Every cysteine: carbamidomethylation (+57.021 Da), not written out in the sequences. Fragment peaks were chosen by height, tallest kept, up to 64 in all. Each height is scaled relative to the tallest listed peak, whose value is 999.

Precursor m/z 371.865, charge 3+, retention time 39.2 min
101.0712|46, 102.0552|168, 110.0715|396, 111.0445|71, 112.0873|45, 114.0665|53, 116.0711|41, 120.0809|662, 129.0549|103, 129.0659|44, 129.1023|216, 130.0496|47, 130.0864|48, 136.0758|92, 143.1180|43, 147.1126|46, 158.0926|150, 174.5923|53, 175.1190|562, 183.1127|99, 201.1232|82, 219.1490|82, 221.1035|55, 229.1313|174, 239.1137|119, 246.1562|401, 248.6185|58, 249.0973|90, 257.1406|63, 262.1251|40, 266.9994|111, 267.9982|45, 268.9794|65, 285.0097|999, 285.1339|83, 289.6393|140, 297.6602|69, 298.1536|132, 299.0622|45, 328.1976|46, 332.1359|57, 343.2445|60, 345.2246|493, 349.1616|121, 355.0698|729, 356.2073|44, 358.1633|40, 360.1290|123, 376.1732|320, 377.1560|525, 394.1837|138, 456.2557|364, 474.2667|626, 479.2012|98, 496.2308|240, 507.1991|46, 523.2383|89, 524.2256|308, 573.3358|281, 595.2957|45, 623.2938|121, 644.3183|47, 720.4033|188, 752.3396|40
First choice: QQHFVEVAR [secure, 99%]
Calculated monoisotopic mass: 1112.5727 Da; Matched intensity: 58%; Bond coverage: 6 of 8; Protein match: Ankyrin (DPMN_032705, A0A9D4RI74); Order taken from the database: Q1-H3
Ions assigned: 175.1190 y1, 246.1562 y2, 345.2246 y3, 474.2667 y4, 573.3358 y5, 720.4033 y6, 394.1837 b3, 158.0926 y1-NH3, 328.1976 y3-NH3, 456.2557 y4-H2O, 239.1137 b2-H2O, 376.1732 b3-H2O, 377.1560 b3-NH3, 523.2383 b4-H2O, 524.2256 b4-NH3, 262.1251 b4-H2O 2+, 623.2938 b5-NH3, 752.3396 b6-NH3, 101.0712 a1, 229.1313 a2, 257.1406 int. HF-CO, 285.1339 int. HF, 102.0552 imm. E, 110.0715 imm. H, 112.0873 imm. R-NH3, 120.0809 imm. F

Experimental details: Sample organism: Dreissena rostriformis bugensis. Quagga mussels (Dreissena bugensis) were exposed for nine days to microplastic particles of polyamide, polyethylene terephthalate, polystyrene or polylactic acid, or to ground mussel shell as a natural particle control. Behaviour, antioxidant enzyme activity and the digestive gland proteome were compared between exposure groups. Recorded for this sample: material: digestive gland. Cleavage enzyme: trypsin. The experiment used Q Exactive HF-X as its mass spectrometer.